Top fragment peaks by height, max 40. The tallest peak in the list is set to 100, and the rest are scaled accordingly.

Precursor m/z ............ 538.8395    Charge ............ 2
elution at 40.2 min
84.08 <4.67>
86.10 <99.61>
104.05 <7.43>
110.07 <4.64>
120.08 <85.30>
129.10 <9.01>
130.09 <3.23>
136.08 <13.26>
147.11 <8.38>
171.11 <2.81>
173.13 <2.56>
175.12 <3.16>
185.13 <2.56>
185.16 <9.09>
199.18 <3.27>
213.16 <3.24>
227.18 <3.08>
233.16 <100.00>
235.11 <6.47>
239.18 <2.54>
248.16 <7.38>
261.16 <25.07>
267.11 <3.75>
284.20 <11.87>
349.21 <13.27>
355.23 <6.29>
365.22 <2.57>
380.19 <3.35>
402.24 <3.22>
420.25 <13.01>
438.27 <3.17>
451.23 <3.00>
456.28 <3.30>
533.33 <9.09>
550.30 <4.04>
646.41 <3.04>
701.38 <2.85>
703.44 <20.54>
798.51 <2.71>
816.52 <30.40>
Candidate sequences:
  FILGLLATTK (confidence 0.99)
Molecular formula: C52H89N11O13; Precursor mass error: +0.3 ppm; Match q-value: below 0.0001; Protein match: alanine transaminase (EmuJ_000475400, A0A068Y5S3); Location: 172-181; Taxon: Echinococcus multilocularis
Peaks accounted for: 84.08 = immonium K-NH3; 86.10 = immonium L/I; 120.08 = immonium F; 129.10 = y1-H2O; 130.09 = y1-NH3; 147.11 = y1; 171.11 = internal-LG; 185.13 = internal-LA; 199.18 = internal-IL-CO; 227.18 = internal-IL; 233.16 = a2; 248.16 = y2; 261.16 = b2; 284.20 = internal-ILG; 349.21 = y3; 355.23 = internal-GLLA; 402.24 = y4-H2O; 420.25 = y4; 533.33 = y5; 646.41 = y6; 703.44 = y7; 798.51 = y8-H2O; 816.52 = y8

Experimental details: Sample species: Echinococcus multilocularis. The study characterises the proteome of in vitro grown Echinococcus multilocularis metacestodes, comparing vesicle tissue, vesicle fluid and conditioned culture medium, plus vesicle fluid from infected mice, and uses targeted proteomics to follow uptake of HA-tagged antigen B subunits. Conditions of this sample: material: metacestode vesicle tissue; method: nanoLC C18, Q Exactive, data-dependent label-free. Protein digestion was performed with trypsin. Dissociation method: HCD.